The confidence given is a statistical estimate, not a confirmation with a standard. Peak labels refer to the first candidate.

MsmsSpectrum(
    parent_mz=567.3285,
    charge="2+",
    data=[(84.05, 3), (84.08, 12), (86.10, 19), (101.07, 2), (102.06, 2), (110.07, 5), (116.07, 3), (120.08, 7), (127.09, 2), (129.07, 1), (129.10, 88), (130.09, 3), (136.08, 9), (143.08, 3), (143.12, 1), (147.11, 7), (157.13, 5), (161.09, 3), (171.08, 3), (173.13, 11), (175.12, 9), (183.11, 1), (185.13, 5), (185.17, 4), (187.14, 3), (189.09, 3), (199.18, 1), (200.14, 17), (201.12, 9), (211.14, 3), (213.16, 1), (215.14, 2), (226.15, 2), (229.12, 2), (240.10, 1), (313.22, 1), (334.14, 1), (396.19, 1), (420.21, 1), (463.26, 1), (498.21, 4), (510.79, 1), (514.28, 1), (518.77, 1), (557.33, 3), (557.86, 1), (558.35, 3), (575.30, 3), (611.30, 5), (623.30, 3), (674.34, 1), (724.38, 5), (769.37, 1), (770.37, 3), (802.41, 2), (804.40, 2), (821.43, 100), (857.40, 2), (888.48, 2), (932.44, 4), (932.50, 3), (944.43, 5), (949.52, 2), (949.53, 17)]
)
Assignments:
ion	m/z
y6	821.43
imm(L/I)	86.10
int. AK	200.14
y7	949.53
imm(K-NH3)	84.08
imm(Y)	136.08
y1	175.12
b2	185.13
y5	724.38
y4	611.30
a2	157.13
y3	498.21
y7-NH3	932.50
int. PL	211.14
int. KP	226.15
y6-NH3	804.40
y8++	510.79
b3	313.22
Proposed peptide: LAKPLIYC[Carbamidomethyl]R
Certainty: 99%
Next best: none
Molecular formula: C52H88N14O12S
Calculated monoisotopic mass: 1132.6427 Da
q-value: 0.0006
Neutral mass: 1132.642 Da
Order taken from the database: Y7-C8

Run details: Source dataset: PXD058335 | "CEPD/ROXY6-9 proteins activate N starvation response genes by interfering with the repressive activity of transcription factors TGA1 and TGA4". Sample source (organism): Arabidopsis thaliana. Sample details: strain: Col-0; material: root; treatment: biotin 150 µM, 1 h; extract: streptavidin pull-down of biotinylated proteins. Digestion was done with trypsin. Acquisition instrument: Q Exactive HF. These are deconvoluted peaks, so an ion of higher charge, the precursor included, can appear at its 1+ m/z.